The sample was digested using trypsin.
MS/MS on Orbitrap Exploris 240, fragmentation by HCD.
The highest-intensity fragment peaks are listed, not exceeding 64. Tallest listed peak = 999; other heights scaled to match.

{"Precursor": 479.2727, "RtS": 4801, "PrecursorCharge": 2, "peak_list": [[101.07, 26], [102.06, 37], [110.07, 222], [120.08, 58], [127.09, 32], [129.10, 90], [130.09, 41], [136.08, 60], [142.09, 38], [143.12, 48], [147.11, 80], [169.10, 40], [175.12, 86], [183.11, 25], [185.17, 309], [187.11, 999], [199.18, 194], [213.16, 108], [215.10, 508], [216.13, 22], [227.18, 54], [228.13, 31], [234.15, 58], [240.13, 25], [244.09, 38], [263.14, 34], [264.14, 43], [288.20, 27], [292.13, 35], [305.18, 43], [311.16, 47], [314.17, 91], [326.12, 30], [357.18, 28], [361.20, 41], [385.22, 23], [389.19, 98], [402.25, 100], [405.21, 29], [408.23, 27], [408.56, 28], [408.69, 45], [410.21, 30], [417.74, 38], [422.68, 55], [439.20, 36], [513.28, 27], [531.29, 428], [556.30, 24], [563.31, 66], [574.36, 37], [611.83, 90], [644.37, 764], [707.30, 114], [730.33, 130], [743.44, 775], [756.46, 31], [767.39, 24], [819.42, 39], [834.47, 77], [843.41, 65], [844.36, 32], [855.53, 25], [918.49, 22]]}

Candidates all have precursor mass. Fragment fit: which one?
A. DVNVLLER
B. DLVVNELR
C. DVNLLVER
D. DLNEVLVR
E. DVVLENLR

Answer: E
Series b and y, matched ions: 3 for A, 3 for B, 3 for C, 1 for D and 9 for E.

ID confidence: very high
Ion assignments: 102.06 immonium E, 175.12 y1, 185.17 int(VL-CO), 187.11 a2, 213.16 int(VL), 215.10 b2, 228.13 int(NL), 244.09 int(EN), 288.20 y2, 314.17 b3, 357.18 int(LEN), 385.22 y3-NH3, 402.25 y3, 513.28 y4-H2O, 531.29 y4, 556.30 b5, 644.37 y5, 743.44 y6